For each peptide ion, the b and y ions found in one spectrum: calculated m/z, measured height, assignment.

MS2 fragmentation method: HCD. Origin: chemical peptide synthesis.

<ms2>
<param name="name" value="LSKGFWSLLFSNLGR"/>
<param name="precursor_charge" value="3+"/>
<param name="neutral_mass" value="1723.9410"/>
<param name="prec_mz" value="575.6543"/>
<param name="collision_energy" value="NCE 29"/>
<MZ>175.119 201.123 232.140 329.218 345.224 347.188 403.730 459.267 460.255 516.797 533.308 546.299 693.368 719.388 806.452 919.504 1006.568 1032.588</MZ>
<abundance>30 50 40 10 40 70 60 140 60 10 20 550 1000 90 450 340 10 100</abundance>
<ann>"y1" "b2" "y2" "b3" "y3" "y6(2+)" "y7(2+)" "y4" "b8(2+)" "b9(2+)" "b5" "y5" "y6" "b6" "y7" "b8" "y9" "b9"</ann>
</ms2>

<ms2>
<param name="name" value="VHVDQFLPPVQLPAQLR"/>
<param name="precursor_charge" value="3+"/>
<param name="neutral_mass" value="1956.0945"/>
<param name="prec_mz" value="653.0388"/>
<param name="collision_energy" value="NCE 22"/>
<MZ>292.679 349.221 363.682 413.251 420.224 468.751 511.311 517.277 559.838 566.811 579.289 584.352 616.380 630.840 687.382 697.436 726.357 811.457 825.494 839.441 924.562 1021.615 1118.668 1132.615 1260.674 1373.758</MZ>
<abundance>60 20 10 20 40 60 20 20 1000 20 20 270 10 110 110 60 130 30 100 510 20 70 80 30 30 20</abundance>
<ann>"y5(2+)" "y6(2+)" "b6(2+)" "y7(2+)" "b7(2+)" "b8(2+)" "y9(2+)" "b9(2+)" "y10(2+)" "b10(2+)" "b5" "y5" "y11(2+)" "b11(2+)" "b12(2+)" "y6" "b6" "y14(2+)" "y7" "b7" "y8" "y9" "y10" "b10" "b11" "b12"</ann>
</ms2>

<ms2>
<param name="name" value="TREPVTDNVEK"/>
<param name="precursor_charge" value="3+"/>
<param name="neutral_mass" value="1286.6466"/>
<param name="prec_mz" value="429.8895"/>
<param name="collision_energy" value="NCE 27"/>
<MZ>147.113 194.103 242.629 276.155 292.164 342.687 353.174 375.224 387.199 484.251 489.267 583.320 604.294 684.367 705.341 799.394 804.410 913.437</MZ>
<abundance>70 40 400 120 30 110 100 60 540 870 230 380 330 20 1000 20 20 20</abundance>
<ann>"y1" "b3(2+)" "b4(2+)" "y2" "b5(2+)" "b6(2+)" "y6(2+)" "y3" "b3" "b4" "y4" "b5" "y5" "b6" "y6" "b7" "y7" "b8"</ann>
</ms2>

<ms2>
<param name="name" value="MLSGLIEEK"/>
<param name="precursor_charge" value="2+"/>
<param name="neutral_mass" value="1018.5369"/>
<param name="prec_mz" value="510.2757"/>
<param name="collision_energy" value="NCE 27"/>
<MZ>147.113 245.132 276.155 332.164 405.198 444.755 502.269 518.282 631.366 688.388 775.420 888.504</MZ>
<abundance>10 230 40 30 40 10 20 60 20 110 1000 210</abundance>
<ann>"y1" "b2" "y2" "b3" "y3" "y8(2+)" "b5" "y4" "y5" "y6" "y7" "y8"</ann>
</ms2>

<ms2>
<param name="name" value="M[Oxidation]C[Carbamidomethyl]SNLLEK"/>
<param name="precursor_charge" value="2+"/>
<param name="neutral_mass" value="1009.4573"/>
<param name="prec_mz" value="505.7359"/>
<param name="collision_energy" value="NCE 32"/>
<MZ>147.113 276.155 308.073 389.239 395.105 432.218 502.324 509.148 616.366 622.232 703.398 735.316 863.429</MZ>
<abundance>540 610 270 460 50 50 160 90 240 270 1000 40 430</abundance>
<ann>"y1" "y2" "b2" "y3" "b3" "y7(2+)" "y4" "b4" "y5" "b5" "y6" "b6" "y7"</ann>
</ms2>

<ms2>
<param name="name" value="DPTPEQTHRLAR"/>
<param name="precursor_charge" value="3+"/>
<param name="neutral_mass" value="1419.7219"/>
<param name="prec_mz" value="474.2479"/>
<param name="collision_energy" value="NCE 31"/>
<MZ>175.119 213.087 314.135 326.704 377.228 441.257 505.778 554.305 604.828 653.355</MZ>
<abundance>40 80 70 10 30 100 100 1000 210 10</abundance>
<ann>"y1" "b2" "b3" "y5(2+)" "y6(2+)" "y7(2+)" "y8(2+)" "y9(2+)" "y10(2+)" "y11(2+)"</ann>
</ms2>